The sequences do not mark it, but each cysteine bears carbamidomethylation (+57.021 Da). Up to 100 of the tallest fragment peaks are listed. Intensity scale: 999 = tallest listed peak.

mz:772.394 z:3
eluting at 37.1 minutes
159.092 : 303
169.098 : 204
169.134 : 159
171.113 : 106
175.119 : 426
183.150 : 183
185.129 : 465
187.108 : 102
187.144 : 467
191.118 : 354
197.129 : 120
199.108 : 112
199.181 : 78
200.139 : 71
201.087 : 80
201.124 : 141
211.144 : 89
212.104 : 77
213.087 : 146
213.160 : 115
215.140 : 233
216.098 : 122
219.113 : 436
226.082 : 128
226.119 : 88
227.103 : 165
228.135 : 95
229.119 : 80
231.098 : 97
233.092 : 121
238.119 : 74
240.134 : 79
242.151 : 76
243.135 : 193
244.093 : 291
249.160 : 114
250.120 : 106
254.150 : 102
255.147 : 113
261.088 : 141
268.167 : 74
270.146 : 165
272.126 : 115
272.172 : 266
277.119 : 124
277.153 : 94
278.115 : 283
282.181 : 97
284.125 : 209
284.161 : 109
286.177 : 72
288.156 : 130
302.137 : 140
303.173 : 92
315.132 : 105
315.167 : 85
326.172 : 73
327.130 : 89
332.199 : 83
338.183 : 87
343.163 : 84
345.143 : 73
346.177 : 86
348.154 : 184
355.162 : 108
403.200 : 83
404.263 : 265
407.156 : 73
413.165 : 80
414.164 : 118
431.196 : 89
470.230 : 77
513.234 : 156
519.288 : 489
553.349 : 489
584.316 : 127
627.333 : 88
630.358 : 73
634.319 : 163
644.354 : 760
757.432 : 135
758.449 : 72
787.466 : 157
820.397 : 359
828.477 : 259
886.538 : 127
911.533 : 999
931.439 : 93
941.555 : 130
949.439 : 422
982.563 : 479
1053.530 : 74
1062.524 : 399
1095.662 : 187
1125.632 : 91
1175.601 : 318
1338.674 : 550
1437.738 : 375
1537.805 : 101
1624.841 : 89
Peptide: ALYNETSVVYLLEWDDRTK
How sure: almost certain, 99%
Modifications: none
Calculated mass: 2314.1481 Da
Share of listed intensity explained: 27%
Bonds covered: 10 of 18
From protein: Putative Nitrite oxidoreductase, cytochrome c containing membrane subunit (NITMOv2_3640, A0A0K2GHE3)
Protein positions: 359-377
Protein's organism: Nitrospira moscoviensis
Neutral mass: 2314.160 Da
Order not fixed by the main ion series: A1-L2, Y3-V8, R17-K19
Labelled peaks: 159.092: W immonium, 185.129: b2, 268.167: int SVV-H2O, 270.146: int TSV-H2O, 286.177: int SVV, 288.156: int TSV, 327.130: int NET-H2O, 345.143: int NET, 404.263: y3, 407.156: int YNE, 519.288: y4, 634.319: y5, 820.397: y6, 931.439: y7-H2O, 949.439: y7, 1062.524: y8, 1175.601: y9, 1338.674: y10, 1437.738: y11

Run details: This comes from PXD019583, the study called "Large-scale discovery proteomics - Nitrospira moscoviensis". Sample species: Nitrospira moscoviensis. Experimental condition: strain: M-1; genome: NZ_CP011801.1; material: cells; medium: NOB mineral salts medium with nitrite; setting: membrane bioreactor, steady state; extract: membrane protein fraction (DDM solubilised). Cleaved with trypsin. Instrument of acquisition: Q Exactive.